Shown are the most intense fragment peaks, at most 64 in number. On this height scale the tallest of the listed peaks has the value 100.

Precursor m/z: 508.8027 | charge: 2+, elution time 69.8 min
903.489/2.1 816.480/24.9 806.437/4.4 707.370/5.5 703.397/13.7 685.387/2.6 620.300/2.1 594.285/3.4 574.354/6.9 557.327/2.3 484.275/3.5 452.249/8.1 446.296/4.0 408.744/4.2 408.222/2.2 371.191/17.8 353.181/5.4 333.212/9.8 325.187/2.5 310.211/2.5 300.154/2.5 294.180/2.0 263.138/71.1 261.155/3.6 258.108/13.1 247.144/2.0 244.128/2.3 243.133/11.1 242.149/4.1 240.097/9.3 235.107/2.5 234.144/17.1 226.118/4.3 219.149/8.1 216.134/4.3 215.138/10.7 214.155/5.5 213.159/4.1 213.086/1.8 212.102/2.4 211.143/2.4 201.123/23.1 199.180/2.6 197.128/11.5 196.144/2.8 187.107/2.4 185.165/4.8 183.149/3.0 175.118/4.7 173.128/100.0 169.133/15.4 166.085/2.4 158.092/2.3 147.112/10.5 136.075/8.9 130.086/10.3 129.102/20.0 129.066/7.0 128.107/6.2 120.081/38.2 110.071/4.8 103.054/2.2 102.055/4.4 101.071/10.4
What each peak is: 147.112 (y1 +K) | 234.144 (y2 +S) | 333.212 (y3 +V) | 446.296 (y4 +I) | 574.354 (y5 +Q) | 703.397 (y6 +E) | 816.480 (y7 +L) | 408.744 (y7++) | 201.123 (b2 +SL) | 129.102 (y1-H2O) | 130.086 (y1-NH3) | 216.134 (y2-H2O) | 215.138 (y4-NH3++) | 557.327 (y5-NH3) | 685.387 (y6-H2O) | 173.128 (a2) | 185.165 (IV-CO internal) | 187.107 (VS internal) | 213.159 (IV internal) | 214.155 (QI-CO internal) | 240.097 (EQ-H2O internal) | 242.149 (QI internal) | 243.133 (LE internal) | 258.108 (EQ internal) | 353.181 (LEQ-H2O internal) | 371.191 (LEQ internal) | 484.275 (LLEQ internal) | 101.071 (Imm-Q) | 102.055 (Imm-E)
Rank 1: SLLEQIVSK (possible); or SLIEQLVSK (possible)
Mass alone cannot separate the I and L versions.
Further peaks fit a co-eluting peptide: IPVLADFNK/2 at m/z 508.79, with 211.143 (b2) | 261.155 (y2) | 310.211 (b3) | 408.222 (y3) | 594.285 (y5) | 707.370 (y6) | 806.437 (y7) | 903.489 (y8)

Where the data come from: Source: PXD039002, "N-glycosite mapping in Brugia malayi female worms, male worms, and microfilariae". The sample material stems from Brugia malayi. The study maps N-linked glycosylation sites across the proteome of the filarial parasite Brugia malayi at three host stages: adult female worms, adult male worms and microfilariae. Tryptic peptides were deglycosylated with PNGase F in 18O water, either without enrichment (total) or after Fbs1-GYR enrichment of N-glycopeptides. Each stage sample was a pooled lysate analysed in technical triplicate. The sample: material: microfilariae; time: microfilariae; treatment: PNGase F deglycosylation in 18O water; extract: total tryptic peptides (no enrichment). Digestion protease: trypsin. MS/MS on Q Exactive, fragmentation by HCD.